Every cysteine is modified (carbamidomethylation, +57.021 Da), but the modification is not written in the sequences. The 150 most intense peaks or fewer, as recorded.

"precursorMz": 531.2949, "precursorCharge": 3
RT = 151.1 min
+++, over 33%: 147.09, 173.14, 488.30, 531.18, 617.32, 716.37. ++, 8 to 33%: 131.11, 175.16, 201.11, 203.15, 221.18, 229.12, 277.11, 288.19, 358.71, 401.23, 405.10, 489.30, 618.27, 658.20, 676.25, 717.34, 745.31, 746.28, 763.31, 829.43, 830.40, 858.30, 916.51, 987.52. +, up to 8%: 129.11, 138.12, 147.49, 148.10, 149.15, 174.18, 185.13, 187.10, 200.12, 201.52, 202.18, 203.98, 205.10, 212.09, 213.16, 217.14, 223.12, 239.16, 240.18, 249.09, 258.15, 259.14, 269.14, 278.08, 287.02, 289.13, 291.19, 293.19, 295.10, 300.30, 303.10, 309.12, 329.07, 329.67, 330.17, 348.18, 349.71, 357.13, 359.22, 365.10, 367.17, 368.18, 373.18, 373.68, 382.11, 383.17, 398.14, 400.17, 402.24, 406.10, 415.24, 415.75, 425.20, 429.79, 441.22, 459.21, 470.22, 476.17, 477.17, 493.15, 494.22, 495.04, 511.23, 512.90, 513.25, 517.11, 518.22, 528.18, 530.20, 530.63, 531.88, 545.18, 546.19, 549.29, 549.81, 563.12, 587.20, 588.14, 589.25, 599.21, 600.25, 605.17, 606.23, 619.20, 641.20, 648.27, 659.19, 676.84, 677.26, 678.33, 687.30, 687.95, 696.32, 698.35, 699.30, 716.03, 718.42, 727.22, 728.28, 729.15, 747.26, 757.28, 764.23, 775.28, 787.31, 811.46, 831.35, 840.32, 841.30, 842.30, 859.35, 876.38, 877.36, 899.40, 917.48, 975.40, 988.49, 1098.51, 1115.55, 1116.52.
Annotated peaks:
a2: 173.14
y1: 175.16
b2: 201.11
y2: 288.19
b3: 348.18
y6++: 358.71
y3: 401.23
y3 isotope: 402.24
b4: 477.17
y4: 488.30
y4 isotope: 489.30
b5: 605.17
y5: 617.32
y5 isotope: 618.27
b6-H2O: 658.20
b6: 676.25
y12++: 696.32
y6-H2O: 698.35
y6: 716.37
y6 isotope: 717.34
b7-H2O: 745.31
b7-H2O isotope: 746.28
b7: 763.31
b7 isotope: 764.23
y7: 829.43
y7 isotope: 830.40
b8-H2O: 858.30
b8: 876.38
b8 isotope: 877.36
y8: 916.51
y8 isotope: 917.48
y9: 987.52
y9 isotope: 988.49
y10: 1115.55
y10 isotope: 1116.52
Peptide: SIFEQASIVESLLR
Conf.: near certain
PTMs: none
Precursor error: +0.7 ppm
Bonds covered: 12 of 13
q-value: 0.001
Source protein: Mesoderm-specific transcript protein (Mest, Q07646)
Protein positions: 119-132
Neutral mass: 1590.863 Da
Cleavage: one end was not made by the enzyme
Stretches of unproven order: S1-I2

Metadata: The sample was obtained from Mus musculus. Proteins were subjected to digestion with trypsin. The instrument was Orbitrap Fusion Lumos, and the fragmentation method was HCD. MS2 resolution: low (0.5 m/z tolerance).